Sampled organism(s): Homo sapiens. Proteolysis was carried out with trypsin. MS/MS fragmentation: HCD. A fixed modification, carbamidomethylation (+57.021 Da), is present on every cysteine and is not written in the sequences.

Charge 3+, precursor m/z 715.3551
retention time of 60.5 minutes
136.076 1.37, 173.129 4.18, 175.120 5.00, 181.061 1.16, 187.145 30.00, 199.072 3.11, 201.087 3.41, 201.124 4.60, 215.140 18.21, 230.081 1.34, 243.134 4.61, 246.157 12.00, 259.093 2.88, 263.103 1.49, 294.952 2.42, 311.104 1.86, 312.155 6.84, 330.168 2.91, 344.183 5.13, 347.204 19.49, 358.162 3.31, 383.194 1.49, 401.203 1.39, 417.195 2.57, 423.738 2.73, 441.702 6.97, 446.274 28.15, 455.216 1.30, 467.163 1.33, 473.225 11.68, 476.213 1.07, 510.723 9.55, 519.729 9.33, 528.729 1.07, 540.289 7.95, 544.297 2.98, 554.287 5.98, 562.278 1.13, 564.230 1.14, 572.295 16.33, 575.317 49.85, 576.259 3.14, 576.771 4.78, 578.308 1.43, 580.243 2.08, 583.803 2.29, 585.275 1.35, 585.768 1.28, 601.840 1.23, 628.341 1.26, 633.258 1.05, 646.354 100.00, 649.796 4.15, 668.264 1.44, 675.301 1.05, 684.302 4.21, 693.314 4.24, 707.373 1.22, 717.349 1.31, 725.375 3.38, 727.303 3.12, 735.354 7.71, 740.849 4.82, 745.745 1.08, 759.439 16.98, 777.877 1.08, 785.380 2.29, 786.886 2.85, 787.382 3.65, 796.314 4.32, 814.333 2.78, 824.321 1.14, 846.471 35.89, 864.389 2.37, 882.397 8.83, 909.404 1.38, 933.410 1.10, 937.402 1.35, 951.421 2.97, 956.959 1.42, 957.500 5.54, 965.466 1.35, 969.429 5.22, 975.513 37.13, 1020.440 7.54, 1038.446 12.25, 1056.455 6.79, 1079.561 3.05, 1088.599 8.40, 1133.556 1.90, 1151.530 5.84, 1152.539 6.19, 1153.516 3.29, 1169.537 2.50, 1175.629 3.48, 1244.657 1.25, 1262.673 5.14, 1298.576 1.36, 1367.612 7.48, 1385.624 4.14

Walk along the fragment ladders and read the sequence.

The precursor, m/z 715.3551 with charge state 3+, has neutral mass 2143.043 Da.

y ions in order from the C-terminus, measured from water plus a proton (19.018):
y1 175.120: +156.102 = R
y2 246.157: +71.037 = A
y3 347.204: +101.047 = T
y4 446.274: +99.070 = V
y5 575.317: +129.043 = E
y6 646.354: +71.037 = A
y7 759.439: +113.085 = L/I
y8 846.471: +87.032 = S
y9 975.513: +129.042 = E
y10 1088.599: +113.086 = L/I
y11 1175.629: +87.030 = S
y12 1262.673: +87.044 = S
Remaining mass between the last y ion and MH+: 881.38 = a gap of unknown composition

In the b series, reading runs from the N-terminus and begins at a proton (1.007):
b2 215.140: +214.133 = perhaps L/I + T (order unknown)
b3 344.183: +129.043 = E
b4 473.225: +129.042 = E
b5 572.295: +99.070 = V
b6 735.354: +163.059 = Y
b7 882.397: +147.043 = M(+15.99)
b8 969.429: +87.032 = S
b9 1056.455: +87.026 = S
b10 1169.537: +113.082 = L/I
b11 1298.576: +129.039 = E
b12 1385.624: +87.048 = S

From these steps alone: [214.133]EEVYM(ox)SSLESLAEVTAR. L stands for leucine or isoleucine, which have the same mass.

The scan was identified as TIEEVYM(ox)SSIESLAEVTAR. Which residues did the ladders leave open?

TI weighs 214.132, for the gap of 214.133.
Calculated mass 2143.035 Da; observed 2143.043 Da.

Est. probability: 99%
Fragment ions:
136.08 imm Y
173.13 internal-SI-28
175.12 y1
187.15 a2
201.09 internal-AE
201.12 internal-SI
215.14 b2
243.13 internal-IE
246.16 y2
259.09 internal-EE
312.16 internal-SIE-18
330.17 internal-SIE
344.18 b3
347.20 y3
358.16 internal-EEV
401.20 internal-ESLA
423.74 y8^2
446.27 y4
455.22 b4-18
473.23 b4
544.30 a5
554.29 b5-18
572.30 b5
575.32 y5
628.34 y6-18
646.35 y6
717.35 b6-18
735.35 b6
759.44 y7
777.88 y14-18^2
786.89 y14^2
787.38 y14^2+i
846.47 y8
864.39 b7-18
882.40 b7
951.42 b8-18
957.50 y9-18
965.47 y17^2
969.43 b8
975.51 y9
1038.45 b9-18
1056.46 b9
1088.60 y10
1151.53 b10-18
1152.54 b10-18+i
1169.54 b10
1175.63 y11
1244.66 y12-18
1262.67 y12
1298.58 b11
1367.61 b12-18
1385.62 b12